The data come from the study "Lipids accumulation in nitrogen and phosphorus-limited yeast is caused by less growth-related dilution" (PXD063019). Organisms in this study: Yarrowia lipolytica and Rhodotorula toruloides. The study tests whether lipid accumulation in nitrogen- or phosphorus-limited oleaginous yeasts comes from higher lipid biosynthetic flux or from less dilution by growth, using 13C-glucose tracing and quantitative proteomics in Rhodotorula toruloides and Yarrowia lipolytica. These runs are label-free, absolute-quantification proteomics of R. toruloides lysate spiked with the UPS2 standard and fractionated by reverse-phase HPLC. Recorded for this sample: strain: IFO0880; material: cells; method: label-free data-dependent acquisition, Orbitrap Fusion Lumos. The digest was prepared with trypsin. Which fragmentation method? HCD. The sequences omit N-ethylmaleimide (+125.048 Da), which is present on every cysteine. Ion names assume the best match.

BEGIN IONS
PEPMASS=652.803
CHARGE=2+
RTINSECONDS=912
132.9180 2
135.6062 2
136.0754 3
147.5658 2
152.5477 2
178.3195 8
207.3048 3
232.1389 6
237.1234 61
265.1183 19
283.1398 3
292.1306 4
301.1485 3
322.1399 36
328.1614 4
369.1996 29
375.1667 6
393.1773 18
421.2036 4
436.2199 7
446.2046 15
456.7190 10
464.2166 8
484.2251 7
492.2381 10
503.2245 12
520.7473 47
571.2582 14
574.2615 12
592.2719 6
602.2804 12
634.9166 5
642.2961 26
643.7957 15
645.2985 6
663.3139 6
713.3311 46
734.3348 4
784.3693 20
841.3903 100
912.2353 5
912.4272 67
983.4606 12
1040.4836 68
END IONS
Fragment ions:
- y2 +GR, 232.1389
- y3 +H, 369.1996
- y4 +D, 484.2251
- y5 +S, 571.2582
- y6 +A, 642.2961
- y7 +A, 713.3311
- y8 +A, 784.3693
- y9 +G, 841.3903
- y9^2, 421.2036
- y10 +A, 912.4272
- y10^2, 456.7190
- y11 +A, 983.4606
- y11^2, 492.2381
- y12 +G, 1040.4836
- y12^2, 520.7473
- y13^2 +Y, 602.2804
- b2 +TY, 265.1183
- b3 +G, 322.1399
- b4 +A, 393.1773
- b5 +A, 464.2166
- b7 +GA, 592.2719
- b8 +A, 663.3139
- b4-H2O, 375.1667
- b5-H2O, 446.2046
- b6-H2O, 503.2245
- b7-H2O, 574.2615
- b8-H2O, 645.2985
- a2, 237.1234
- a5, 436.2199
- p-H2O^2, 643.7957
- YGA internal, 292.1306
- AAAS internal, 301.1485
- immonium Y, 136.0754
Call: TYGAAGAAASDHGR
Confidence: 99%
Close rivals: -
Modifications: none | Elemental formula: C53H81N19O20 | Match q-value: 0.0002 | Protein: BY PROTMAP: gi|342320871|gb|EGU12809.1| SCF E3 ubiquitin ligase complex F-box protein grrA [Rhodotorula glutinis ATCC 204091] (FGENESH: predicted gene_5.144, A0A0K3CCV1) | Residues: 921-934 | Taxon: Rhodotorula toruloides | Precursor neutral mass: 1303.591 Da